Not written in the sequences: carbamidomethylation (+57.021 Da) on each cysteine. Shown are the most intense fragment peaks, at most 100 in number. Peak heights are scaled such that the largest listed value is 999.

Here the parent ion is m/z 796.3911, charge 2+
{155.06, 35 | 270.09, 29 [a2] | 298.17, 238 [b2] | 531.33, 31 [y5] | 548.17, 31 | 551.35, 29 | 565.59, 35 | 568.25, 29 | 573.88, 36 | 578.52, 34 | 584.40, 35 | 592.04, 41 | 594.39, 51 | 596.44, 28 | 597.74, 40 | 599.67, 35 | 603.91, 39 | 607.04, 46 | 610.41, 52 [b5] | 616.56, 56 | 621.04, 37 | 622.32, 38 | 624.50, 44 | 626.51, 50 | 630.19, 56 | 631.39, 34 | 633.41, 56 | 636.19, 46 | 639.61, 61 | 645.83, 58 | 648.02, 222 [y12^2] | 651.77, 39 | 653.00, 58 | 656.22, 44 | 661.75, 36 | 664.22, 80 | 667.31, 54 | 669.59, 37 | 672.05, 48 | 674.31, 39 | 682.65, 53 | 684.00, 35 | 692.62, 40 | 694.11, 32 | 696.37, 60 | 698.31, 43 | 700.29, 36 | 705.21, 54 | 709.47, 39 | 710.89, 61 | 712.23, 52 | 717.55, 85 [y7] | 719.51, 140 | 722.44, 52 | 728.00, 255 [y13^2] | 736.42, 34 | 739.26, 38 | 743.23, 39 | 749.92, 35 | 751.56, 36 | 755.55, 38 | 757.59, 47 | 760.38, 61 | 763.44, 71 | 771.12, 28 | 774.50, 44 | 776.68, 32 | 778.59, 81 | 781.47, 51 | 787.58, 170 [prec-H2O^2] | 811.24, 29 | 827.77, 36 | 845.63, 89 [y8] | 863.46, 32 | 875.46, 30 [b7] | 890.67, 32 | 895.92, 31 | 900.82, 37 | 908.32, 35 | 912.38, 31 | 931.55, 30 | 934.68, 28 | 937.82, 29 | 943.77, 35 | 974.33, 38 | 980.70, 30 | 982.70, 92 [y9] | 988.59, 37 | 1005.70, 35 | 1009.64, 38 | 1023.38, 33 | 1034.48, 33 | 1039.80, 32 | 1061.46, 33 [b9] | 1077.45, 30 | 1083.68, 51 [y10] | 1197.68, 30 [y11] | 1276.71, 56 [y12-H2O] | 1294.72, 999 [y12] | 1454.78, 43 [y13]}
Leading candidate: HCPNTHQSVVAVSR
Confidence: firm, 99%
Molecular formula: C65H106N24O21S
Mass error: -0.5 ppm
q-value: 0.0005
Neutral mass: 1590.768 Da

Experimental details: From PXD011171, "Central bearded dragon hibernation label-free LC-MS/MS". Species sampled: Pogona vitticeps. Digestion of the proteins employed trypsin. The mass spectrometer used for acquisition was Orbitrap Fusion Lumos. Fragment m/z values are accurate only to about 0.5.